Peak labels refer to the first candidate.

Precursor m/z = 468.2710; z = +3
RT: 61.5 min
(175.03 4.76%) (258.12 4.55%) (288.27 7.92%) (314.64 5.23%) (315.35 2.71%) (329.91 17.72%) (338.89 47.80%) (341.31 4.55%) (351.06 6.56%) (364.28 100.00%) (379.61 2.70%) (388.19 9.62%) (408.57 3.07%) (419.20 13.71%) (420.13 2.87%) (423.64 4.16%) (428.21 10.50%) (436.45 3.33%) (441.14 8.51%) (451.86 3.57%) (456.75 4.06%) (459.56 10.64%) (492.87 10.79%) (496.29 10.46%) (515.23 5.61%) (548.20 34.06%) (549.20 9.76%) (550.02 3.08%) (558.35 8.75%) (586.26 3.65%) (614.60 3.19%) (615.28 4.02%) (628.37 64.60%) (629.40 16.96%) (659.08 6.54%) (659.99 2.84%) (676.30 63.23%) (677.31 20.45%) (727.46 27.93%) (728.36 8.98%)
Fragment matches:
175.03,y1
288.27,y2
419.20,y3
548.20,y4
676.30,y5
338.89,y5++
388.19,y6++
515.23,b3
628.37,b4
727.46,b5
364.28,b5++
428.21,b6++
492.87,b7++
558.35,b8++
420.13,y3 iso1
549.20,y4 iso1
629.40,b4 iso1
677.31,y5 iso1
728.36,b5 iso1
Candidate sequences: {"(tmt)-GLDLVQEMIR": "firm, 99%"}
Modified residues: a TMT 6/10/11-plex tag on the N-terminus
Elemental formula: C58[13C]4H108N15[15N]O18S
Calculated monoisotopic mass: 1401.7853 Da
Precursor error: +4.2 ppm
Explained intensity: 80%
Cleavages seen: 7 of 9
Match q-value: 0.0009
Protein: Propionyl-CoA carboxylase alpha chain, mitochondrial (PCCA, P05165)
Location: 366-375
Neutral mass: 1401.791 Da

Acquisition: The analysed material came from Homo sapiens. Recorded for this sample: material: cells (streptavidin-enriched proximity-labeled proteins); genotype: doxycycline-inducible AT1R-APEX overexpression; extract: biotin-streptavidin enrichment; method: TMT multiplexed labeling, Orbitrap. Protease: trypsin. The spectra were recorded with CID fragmentation. Fragment tolerance: 0.5 m/z.